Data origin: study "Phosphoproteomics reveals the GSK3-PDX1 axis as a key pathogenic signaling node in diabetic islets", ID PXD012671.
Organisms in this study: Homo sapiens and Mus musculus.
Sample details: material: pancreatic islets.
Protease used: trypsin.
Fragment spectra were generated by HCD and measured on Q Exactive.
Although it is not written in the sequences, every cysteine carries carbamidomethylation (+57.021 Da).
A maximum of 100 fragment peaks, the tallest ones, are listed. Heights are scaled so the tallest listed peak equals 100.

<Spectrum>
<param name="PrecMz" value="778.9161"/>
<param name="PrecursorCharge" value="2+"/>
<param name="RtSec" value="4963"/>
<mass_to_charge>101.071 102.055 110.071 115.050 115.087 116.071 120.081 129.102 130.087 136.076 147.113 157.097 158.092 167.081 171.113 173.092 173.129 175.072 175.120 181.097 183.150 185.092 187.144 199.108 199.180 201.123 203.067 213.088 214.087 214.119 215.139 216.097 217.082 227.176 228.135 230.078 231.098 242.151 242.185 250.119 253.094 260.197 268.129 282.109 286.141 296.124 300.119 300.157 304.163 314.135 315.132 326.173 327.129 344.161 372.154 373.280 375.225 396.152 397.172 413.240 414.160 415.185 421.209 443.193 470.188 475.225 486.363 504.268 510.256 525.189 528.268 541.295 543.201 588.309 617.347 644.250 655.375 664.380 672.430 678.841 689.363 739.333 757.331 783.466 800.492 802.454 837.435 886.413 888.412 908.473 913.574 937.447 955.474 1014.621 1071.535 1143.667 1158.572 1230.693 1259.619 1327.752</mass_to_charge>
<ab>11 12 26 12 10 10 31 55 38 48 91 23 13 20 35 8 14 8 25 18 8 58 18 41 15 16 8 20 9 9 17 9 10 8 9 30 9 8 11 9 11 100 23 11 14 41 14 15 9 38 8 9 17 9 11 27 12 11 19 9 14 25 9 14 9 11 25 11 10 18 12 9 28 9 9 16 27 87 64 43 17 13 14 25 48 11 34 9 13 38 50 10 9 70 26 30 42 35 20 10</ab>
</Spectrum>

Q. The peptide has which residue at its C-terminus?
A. Lysine, K.

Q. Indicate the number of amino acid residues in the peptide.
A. A total of 15 residues.

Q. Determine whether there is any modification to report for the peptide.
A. No modification to report.

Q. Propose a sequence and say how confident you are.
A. GGDPSETLQGELILK
Confidence in the match: almost certain, 99%
Alternative assignments: -

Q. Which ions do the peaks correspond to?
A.
260.197 → y2
147.113 → y1
664.380 → y12(2+)
1014.621 → y9
672.430 → y6
185.092 → int. PS
129.102 → y1-18
913.574 → y8
800.492 → y7
296.124 → int. PSE-18
314.135 → int. PSE
130.087 → y1-17
1230.693 → y11
1143.667 → y10
230.078 → b3
543.201 → b6
373.280 → y3
655.375 → y12-18(2+)
783.466 → y7-17
486.363 → y4
415.185 → int. PSET
157.097 → int. PS-28
213.088 → int. DP
167.081 → int. PS-18
187.144 → int. TL-28
525.189 → b6-18
327.129 → b4
215.139 → int. TL
644.250 → b7
199.180 → int. LI-28
300.157 → int. GEL
757.331 → b8
414.160 → b5
739.333 → b8-18
528.268 → int. PSETL
115.050 → b2
102.055 → Imm-E
101.071 → Imm-Q
242.185 → y2-18
396.152 → b5-18
217.082 → int. SE
1327.752 → y12
231.098 → int. ET
413.240 → int. GELI
315.132 → int. QGE
227.176 → int. LI
242.151 → int. LQ
Probable second peptide in the scan: SDPTSYAGYIEDLK (2+), giving b2 203.067, b3 300.119, y3 375.225, y4 504.268, y5 617.347, y7 837.435, y8 908.473, y9 1071.535, y10 1158.572, y11 1259.619